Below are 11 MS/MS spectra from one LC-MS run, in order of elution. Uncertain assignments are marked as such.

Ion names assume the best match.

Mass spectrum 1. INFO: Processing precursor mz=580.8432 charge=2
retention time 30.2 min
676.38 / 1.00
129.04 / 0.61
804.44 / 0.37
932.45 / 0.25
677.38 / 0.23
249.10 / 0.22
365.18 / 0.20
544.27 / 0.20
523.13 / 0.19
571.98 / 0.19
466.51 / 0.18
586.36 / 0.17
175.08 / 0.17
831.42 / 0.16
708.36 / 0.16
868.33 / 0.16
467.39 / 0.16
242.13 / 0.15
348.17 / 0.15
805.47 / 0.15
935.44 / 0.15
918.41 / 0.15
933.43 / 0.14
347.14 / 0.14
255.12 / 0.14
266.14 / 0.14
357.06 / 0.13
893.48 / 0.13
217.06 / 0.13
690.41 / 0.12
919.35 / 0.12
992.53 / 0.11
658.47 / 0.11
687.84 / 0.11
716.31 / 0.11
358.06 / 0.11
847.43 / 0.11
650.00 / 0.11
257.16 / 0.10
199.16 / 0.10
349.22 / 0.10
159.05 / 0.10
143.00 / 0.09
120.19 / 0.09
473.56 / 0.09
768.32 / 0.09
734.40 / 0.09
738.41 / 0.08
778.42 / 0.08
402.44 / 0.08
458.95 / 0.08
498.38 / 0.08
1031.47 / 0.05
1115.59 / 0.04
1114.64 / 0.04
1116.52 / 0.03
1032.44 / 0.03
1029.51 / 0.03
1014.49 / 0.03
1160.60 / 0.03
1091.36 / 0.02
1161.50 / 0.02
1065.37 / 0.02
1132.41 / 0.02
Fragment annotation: y1 at 175.08, y7 at 734.40, y9 at 918.41, y10 at 1031.47, b2 at 242.13, y7-H2O at 716.31, y10-NH3 at 1014.49, y10 isotope at 1032.44
Peptide: KLLASQSSGLR as its M+1 isotope
P(correct): 0.80
Not ruled out: KNNGVYKIPK - 0.15
The evidence is split between these peptides.

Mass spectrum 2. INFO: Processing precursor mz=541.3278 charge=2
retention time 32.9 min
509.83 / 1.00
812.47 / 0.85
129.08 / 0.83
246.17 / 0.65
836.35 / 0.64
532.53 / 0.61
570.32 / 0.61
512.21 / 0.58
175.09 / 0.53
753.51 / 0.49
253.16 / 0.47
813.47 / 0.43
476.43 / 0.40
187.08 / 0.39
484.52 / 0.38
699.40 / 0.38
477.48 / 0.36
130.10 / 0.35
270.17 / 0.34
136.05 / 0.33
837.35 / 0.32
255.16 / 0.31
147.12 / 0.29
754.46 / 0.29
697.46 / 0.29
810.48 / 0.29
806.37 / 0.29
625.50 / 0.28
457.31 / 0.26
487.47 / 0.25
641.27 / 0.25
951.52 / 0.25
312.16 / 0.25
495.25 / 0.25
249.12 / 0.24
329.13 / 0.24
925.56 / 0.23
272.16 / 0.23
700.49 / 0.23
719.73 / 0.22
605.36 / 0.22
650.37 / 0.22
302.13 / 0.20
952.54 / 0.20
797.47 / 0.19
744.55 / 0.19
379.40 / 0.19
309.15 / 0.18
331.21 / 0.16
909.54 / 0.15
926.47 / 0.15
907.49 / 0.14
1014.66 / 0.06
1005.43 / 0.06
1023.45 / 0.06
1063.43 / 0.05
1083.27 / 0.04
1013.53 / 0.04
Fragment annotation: y1 at 175.09, y2 at 272.16, y4 at 484.52, y7 at 753.51, y8 at 909.54, b3 at 329.13, b7 at 697.46, b8 at 810.48, b9 at 907.49, b3-NH3 at 312.16, p-H2O++ at 532.53, y7 isotope at 754.46
Peptide: GDRVAVVLPR
P(correct): 0.99
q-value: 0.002

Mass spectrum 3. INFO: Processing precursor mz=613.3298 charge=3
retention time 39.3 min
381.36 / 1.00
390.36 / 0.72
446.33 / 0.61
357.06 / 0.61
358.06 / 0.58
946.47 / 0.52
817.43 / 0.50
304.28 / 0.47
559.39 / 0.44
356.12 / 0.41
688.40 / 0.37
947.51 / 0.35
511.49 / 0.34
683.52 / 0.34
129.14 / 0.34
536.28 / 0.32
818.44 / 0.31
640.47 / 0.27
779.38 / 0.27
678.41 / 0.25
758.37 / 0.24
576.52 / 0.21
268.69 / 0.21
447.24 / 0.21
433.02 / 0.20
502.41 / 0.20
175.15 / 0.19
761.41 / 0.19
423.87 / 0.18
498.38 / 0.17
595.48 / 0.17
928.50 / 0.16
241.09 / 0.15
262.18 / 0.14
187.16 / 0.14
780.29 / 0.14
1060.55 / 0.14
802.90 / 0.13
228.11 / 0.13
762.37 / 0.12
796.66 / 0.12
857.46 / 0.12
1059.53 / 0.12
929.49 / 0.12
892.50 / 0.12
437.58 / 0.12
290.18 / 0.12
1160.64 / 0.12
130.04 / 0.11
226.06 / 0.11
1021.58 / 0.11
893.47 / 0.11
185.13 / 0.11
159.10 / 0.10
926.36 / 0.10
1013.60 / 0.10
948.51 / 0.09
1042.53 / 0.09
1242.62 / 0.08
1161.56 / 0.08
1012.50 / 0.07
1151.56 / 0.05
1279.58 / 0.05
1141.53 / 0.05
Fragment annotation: y1 at 175.15, y2 at 262.18, y4 at 446.33, y5 at 559.39, y6 at 688.40, y7 at 817.43, y8 at 946.47, y9 at 1059.53, y10 at 1160.64, b4 at 536.28, b4++ at 268.69, b5++ at 304.28, b6 at 678.41, b7 at 779.38, b7++ at 390.36, b8 at 892.50, b9 at 1021.58, b9++ at 511.49, b11 at 1279.58, b11++ at 640.47, y8-H2O at 928.50, y9-NH3 at 1042.53, b7-H2O at 761.41, b9-H2O++ at 502.41, y4 isotope at 447.24, b7 isotope at 780.29, y7 isotope at 818.44, y8-H2O isotope at 929.49, y8 isotope at 947.51, y10 isotope at 1161.56
Peptide: LREHAATLEEELALSR
P(correct): 0.99
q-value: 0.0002

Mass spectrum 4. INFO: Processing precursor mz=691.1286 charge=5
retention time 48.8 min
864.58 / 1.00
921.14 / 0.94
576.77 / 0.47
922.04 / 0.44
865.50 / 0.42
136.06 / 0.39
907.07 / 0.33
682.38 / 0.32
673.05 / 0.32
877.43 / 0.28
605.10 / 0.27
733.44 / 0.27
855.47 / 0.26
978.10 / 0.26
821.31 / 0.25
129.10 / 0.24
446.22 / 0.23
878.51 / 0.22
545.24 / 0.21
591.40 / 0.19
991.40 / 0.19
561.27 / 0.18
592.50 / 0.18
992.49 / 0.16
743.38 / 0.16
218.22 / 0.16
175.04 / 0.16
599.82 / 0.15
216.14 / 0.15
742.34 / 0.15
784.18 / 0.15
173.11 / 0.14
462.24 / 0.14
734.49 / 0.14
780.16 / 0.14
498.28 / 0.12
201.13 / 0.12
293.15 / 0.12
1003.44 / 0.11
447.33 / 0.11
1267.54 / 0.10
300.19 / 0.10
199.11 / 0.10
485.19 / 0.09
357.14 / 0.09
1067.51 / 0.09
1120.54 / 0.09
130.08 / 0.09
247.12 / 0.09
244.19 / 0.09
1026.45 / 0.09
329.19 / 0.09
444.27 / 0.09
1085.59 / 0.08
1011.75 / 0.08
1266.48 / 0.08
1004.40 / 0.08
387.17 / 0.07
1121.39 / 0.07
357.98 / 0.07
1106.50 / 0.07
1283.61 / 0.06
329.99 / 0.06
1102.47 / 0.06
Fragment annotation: y2 at 218.22, y4 at 446.22, y5 at 545.24, y7 at 733.44, y9 at 877.43, y10 at 991.40, y11 at 1120.54, y12 at 1283.61, b2 at 244.19, b4 at 462.24, b13++ at 742.34, b15++ at 864.58, b15+++ at 576.77, b16++ at 921.14, b21+++ at 821.31, b24+++ at 907.07, y1-H2O at 129.10, y2-NH3 at 201.13, y3-H2O at 329.19, b4-H2O at 444.27, b15-H2O++ at 855.47, a2 at 216.14, immonium Y at 136.06, y7 isotope at 734.49, y11 isotope at 1121.39
Peptide: KDFAPSEKHEQADEDLLSQYENGSSTVVEAK
P(correct): 0.99
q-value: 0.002

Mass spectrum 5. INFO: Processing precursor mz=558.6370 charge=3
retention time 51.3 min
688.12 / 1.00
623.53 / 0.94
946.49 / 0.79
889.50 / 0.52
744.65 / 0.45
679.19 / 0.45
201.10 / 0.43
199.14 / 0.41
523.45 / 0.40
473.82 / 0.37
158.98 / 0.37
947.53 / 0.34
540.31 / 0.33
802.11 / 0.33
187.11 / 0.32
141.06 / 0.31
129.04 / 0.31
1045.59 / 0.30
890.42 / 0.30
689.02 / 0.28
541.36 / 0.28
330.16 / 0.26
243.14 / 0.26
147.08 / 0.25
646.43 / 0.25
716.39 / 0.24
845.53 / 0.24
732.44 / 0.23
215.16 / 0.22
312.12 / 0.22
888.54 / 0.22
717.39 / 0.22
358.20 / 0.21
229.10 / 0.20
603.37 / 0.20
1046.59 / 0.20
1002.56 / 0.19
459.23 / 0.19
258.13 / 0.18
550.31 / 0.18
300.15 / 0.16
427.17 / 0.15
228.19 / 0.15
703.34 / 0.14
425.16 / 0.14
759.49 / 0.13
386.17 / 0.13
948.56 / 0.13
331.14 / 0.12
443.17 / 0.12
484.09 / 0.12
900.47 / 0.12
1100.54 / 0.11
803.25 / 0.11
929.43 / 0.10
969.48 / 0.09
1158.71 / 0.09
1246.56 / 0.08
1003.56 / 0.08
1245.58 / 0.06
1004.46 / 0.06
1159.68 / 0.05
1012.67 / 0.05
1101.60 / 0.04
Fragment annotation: y1 at 147.08, y4 at 459.23, y6 at 716.39, y7 at 845.53, y8 at 946.49, y8++ at 473.82, y9 at 1045.59, y9++ at 523.45, y10 at 1158.71, y11 at 1245.58, y11++ at 623.53, y12++ at 688.12, y13++ at 744.65, y14++ at 802.11, b2 at 187.11, b3 at 300.15, y1-H2O at 129.04, y2-NH3 at 258.13, a2 at 158.98, y8 isotope at 947.53, y9 isotope at 1046.59, y10 isotope at 1159.68
Peptide: ADIESLVTEKEALQK
P(correct): 0.99
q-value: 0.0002

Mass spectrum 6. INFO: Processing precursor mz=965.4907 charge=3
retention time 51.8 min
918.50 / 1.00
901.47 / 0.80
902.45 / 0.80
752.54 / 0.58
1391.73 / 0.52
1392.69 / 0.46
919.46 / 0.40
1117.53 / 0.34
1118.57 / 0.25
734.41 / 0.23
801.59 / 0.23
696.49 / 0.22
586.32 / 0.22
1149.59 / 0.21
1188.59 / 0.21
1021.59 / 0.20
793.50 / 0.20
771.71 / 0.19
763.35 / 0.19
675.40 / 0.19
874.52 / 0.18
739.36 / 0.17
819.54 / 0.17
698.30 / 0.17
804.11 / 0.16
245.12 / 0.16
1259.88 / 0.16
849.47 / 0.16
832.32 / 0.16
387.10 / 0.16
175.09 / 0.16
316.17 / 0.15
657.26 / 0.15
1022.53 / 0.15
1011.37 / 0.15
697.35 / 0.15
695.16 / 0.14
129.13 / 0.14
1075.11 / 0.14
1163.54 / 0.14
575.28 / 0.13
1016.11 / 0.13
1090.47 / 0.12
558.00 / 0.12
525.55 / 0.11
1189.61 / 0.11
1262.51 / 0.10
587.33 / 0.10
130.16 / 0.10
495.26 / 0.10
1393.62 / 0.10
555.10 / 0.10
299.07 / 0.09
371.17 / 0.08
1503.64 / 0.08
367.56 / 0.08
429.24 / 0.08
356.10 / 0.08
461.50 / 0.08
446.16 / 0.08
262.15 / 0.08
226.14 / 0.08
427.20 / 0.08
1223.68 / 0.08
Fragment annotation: y1 at 175.09, y8 at 734.41, y10 at 918.50, y11++ at 495.26, y13 at 1117.53, y14 at 1188.59, y17 at 1503.64, y17++ at 752.54, b6 at 657.26, b10 at 1021.59, b11 at 1149.59, b11++ at 575.28, b13 at 1391.73, b13++ at 696.49, y10-NH3 at 901.47, y10 isotope at 919.46, y13 isotope at 1118.57, y14 isotope at 1189.61, b13 isotope at 1392.69
Peptide: LDGSQRPPAVQLEPM(ox)AAGAAPSPGPGPGPR
P(correct): 0.90
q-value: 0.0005

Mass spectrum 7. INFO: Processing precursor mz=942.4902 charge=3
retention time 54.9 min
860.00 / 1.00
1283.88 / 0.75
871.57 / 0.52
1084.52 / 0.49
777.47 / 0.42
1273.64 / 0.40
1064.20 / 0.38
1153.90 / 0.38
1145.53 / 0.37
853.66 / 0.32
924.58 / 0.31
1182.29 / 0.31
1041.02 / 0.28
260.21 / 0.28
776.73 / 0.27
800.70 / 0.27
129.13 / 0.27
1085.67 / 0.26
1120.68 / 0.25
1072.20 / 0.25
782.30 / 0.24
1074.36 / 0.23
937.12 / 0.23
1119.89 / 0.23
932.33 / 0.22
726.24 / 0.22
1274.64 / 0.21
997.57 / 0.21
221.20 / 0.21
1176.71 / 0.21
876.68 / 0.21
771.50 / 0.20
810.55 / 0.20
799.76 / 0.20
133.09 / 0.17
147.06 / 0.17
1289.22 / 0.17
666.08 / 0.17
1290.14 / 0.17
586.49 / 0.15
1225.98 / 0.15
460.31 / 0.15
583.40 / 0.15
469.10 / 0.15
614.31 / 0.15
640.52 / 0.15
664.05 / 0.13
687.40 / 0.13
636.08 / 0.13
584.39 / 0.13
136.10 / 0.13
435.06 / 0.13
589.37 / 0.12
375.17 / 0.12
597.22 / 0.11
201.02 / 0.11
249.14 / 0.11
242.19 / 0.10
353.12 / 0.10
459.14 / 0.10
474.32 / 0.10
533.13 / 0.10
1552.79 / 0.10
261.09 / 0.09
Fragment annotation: y1 at 147.06, y3 at 375.17, y4 at 474.32, y7 at 771.50, y10 at 1084.52, y16 at 1552.79, y16++ at 776.73, y18++ at 876.68, b6 at 589.37, b10 at 1074.36, b11 at 1145.53, b12 at 1273.64, b16++ at 800.70, b18++ at 871.57, b23++ at 1119.89, b24++ at 1176.71, b25++ at 1225.98, y1-H2O at 129.13, y2-H2O or b3-H2O at 242.19, y2 or b3 at 260.21, y25++ or b26++ at 1283.88, y10 isotope at 1085.67, b12 isotope at 1274.64
Peptide: STATEVAREEAKPGGDAAPSEALLVDIK
P(correct): 0.90
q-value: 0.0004

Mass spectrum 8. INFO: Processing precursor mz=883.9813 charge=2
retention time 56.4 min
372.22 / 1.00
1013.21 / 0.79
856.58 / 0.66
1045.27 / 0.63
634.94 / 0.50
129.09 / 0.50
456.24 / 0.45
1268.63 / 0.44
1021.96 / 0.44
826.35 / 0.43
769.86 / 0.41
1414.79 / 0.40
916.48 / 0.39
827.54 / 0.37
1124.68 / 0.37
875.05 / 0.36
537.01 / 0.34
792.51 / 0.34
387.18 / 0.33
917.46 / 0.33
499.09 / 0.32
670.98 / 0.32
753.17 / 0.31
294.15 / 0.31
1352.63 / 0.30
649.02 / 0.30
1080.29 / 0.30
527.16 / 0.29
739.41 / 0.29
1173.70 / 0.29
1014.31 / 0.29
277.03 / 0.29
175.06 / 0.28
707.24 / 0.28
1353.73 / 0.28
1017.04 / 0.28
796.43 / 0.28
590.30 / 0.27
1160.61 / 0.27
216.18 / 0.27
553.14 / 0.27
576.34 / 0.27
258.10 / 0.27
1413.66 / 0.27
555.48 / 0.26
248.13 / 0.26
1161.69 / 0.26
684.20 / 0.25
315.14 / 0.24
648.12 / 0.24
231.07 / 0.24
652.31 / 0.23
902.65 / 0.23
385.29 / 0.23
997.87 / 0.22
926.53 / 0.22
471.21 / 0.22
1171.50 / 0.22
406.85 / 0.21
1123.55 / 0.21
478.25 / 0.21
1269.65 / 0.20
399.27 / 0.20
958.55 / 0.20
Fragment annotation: y1 at 175.06, y7 at 856.58, y10 at 1171.50, y11 at 1268.63, y11++ at 634.94, y13++ at 769.86, b4 at 499.09, b8++ at 456.24, b10-H2O at 1123.55, a4 at 471.21, y3 or b3 at 385.29, p-H2O++ at 875.05, y11 isotope at 1269.65
Peptide: VERNPPAFTELQLPR
P(correct): 0.90
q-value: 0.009

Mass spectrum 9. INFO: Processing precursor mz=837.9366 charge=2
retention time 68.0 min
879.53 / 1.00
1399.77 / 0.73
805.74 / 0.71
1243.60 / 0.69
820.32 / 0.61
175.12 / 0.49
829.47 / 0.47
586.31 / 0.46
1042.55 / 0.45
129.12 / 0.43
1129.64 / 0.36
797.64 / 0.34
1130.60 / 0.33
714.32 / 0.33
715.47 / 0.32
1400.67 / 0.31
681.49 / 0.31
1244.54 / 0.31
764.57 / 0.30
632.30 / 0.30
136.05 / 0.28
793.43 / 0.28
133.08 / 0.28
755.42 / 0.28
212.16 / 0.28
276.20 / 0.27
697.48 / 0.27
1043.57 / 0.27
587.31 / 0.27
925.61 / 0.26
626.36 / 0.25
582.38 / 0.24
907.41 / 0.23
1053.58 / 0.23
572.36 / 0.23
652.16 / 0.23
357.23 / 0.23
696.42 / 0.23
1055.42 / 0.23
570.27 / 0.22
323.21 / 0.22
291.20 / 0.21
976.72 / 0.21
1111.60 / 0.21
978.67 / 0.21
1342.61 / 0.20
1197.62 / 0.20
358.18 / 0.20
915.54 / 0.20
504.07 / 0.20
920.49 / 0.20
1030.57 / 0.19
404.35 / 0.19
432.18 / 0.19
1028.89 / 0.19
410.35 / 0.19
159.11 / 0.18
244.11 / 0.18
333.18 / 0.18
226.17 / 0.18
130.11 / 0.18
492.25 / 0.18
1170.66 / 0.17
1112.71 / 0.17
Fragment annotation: y1 at 175.12, y4 at 582.38, y7 at 879.53, y8 at 1042.55, y9 at 1129.64, y10 at 1243.60, y11 at 1342.61, y12 at 1399.77, y13++ at 764.57, b2 at 276.20, b3 at 333.18, b4 at 432.18, y9-H2O at 1111.60, immonium Y at 136.05, y8 isotope at 1043.57, y9-H2O isotope at 1112.71, y10 isotope at 1244.54, y12 isotope at 1400.67
Peptide: M(ox)KGVNSYPSLFIFR
P(correct): 0.99
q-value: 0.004

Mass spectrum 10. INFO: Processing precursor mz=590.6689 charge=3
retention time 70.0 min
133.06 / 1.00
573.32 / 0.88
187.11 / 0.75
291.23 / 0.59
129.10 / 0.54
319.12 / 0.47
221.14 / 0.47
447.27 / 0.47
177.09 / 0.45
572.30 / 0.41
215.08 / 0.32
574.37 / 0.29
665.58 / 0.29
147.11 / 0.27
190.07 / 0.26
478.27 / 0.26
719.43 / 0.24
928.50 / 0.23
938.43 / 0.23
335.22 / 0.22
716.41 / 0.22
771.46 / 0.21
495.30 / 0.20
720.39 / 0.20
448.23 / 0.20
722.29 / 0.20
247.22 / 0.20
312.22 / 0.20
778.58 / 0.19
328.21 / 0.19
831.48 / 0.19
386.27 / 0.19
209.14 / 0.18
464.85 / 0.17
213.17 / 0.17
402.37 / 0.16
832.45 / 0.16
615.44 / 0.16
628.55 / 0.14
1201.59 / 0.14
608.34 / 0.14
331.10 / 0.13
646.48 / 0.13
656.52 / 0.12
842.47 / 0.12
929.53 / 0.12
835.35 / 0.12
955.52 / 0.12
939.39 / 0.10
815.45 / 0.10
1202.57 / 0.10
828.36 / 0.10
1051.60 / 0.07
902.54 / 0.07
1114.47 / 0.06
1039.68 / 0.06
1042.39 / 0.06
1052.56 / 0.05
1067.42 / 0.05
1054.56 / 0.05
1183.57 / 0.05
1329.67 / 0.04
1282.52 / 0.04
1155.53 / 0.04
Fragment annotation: y1 at 147.11, y5 at 615.44, y6 at 716.41, y7 at 831.48, y8 at 928.50, y8++ at 464.85, y10 at 1114.47, y11 at 1201.59, y12 at 1329.67, y12++ at 665.58, y13++ at 722.29, y14++ at 778.58, y15++ at 828.36, b2 at 215.08, b3 at 328.21, b4++ at 221.14, b7 at 771.46, b7++ at 386.27, b8 at 842.47, b10 at 1054.56, b11 at 1155.53, y1-H2O at 129.10, y11-H2O at 1183.57, a2 at 187.11, b6 or y12-H2O++ at 656.52, y8 isotope at 929.53, y11 isotope at 1202.57
Peptide: DVIIKSDAPDTLLLEK
P(correct): 0.99
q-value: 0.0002

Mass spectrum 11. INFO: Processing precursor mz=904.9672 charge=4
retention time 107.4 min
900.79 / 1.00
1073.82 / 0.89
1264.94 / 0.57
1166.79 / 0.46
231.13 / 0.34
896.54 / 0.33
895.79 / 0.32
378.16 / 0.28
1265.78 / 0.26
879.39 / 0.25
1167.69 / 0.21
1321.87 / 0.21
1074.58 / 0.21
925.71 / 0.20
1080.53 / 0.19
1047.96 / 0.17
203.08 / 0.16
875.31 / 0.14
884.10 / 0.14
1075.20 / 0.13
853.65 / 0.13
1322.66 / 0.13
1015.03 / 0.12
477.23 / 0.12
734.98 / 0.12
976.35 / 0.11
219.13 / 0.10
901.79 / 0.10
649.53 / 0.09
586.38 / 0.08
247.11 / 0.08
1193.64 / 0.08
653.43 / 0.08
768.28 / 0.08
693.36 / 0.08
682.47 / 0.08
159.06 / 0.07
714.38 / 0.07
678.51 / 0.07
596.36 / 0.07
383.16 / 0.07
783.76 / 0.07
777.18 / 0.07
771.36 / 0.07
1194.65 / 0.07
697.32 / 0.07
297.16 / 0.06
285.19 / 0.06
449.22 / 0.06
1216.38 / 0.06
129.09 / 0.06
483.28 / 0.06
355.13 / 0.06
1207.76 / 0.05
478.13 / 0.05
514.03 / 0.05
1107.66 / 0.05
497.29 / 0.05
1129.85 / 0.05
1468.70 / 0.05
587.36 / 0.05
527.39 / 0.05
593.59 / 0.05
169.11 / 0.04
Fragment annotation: y5 at 653.43, y7 at 879.39, y8++ at 497.29, y9 at 1080.53, y10 at 1193.64, y12 at 1468.70, y12++ at 734.98, y15++ at 925.71, y18++ at 1073.82, y19++ at 1166.79, y20++ at 1216.38, y21++ at 1264.94, y22++ at 1321.87, y27+++ at 1047.96, b2 at 231.13, b3 at 378.16, b4 at 477.23, b19++ at 1075.20, a2 at 203.08, a4 at 449.22, p-H2O++++ at 900.79, immonium W at 159.06, y10 isotope at 1194.65
Peptide: TEFVVDNGLNPVWPAKPFHFQISNPEFAFLR
P(correct): 0.99
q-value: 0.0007

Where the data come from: Material from Homo sapiens was analysed. The protease here was trypsin. Spectra were recorded on Orbitrap Fusion using HCD fragmentation. Fragment m/z values are accurate only to about 0.5.